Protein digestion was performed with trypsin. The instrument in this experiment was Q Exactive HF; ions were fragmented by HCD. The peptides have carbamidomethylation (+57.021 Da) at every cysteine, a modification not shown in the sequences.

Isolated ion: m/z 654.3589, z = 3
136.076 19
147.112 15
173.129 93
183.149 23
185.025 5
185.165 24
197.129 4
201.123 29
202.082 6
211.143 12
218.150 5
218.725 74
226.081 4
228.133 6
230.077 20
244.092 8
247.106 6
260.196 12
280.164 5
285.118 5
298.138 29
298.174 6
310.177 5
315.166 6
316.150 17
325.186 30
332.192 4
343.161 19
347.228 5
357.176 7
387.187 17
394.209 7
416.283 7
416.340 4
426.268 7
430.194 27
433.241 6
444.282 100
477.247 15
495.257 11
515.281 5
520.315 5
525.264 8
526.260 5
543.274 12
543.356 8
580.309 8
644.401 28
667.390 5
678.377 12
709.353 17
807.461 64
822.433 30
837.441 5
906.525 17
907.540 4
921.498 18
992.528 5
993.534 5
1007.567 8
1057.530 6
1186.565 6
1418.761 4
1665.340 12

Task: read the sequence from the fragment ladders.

The precursor appears at m/z 654.3589 with charge 3+; its neutral mass is 1960.055 Da.

y ions: C-terminus first, starting mass water plus a proton (19.018):
y1 147.112: +128.094 = K
y2 260.196: +113.084 = L/I
y3 347.228: +87.032 = S
y4 444.282: +97.054 = P
y5 543.356: +99.074 = V
y6 644.401: +101.045 = T
y7 807.461: +163.060 = Y
y8 906.525: +99.064 = V
y9 1007.567: +101.042 = T
Step from the final y ion to the whole peptide (MH+): 953.50 = a gap, not read here

Reading the b ions from the N-terminus, with a proton (1.007) as the start:
b2 201.123: +200.116 = tentatively L/I + S, or T + V, order unknown
b3 315.166: +114.043 = N
b4 430.194: +115.028 = D
b5 543.274: +113.080 = L/I

Given the precursor mass, the b ion at 543.274 and the y ion at 1007.567 break bonds that are 411.23 apart: a gap, not read here

That gives (200.116 Da)NDL(411.23 Da)TVYTVPSLK; these steps do not settle the rest. Read L as L or I.

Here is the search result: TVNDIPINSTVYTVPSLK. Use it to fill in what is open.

- TV: calculated 200.116, observed 200.116
- PINS: calculated 411.212, observed 411.23
Total: 1960.052 Da calculated, 1960.055 Da from the precursor.

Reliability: firm, 99%
Explained peaks: 444.282 y4 | 173.129 a2 | 807.461 y7 | 325.186 internal-PIN | 298.138 b3-NH3 | 201.123 b2 | 644.401 y6 | 430.194 b4 | 183.149 internal-IP-CO | 230.077 internal-ND | 136.076 immonium Y | 343.161 internal-NDI | 921.498 y17-H2O(2+) | 906.525 y8 | 147.112 y1 | 260.196 y2 | 211.143 internal-IP | 543.274 b5 | 1007.567 y9 | 525.264 b5-H2O | 543.356 y5 | 426.268 y4-H2O | 298.174 internal-TVP | 202.082 internal-NS | 315.166 b3 | 228.133 internal-IN | 280.164 internal-TVP-H2O | 347.228 y3 | 515.281 a5 | 197.129 internal-VP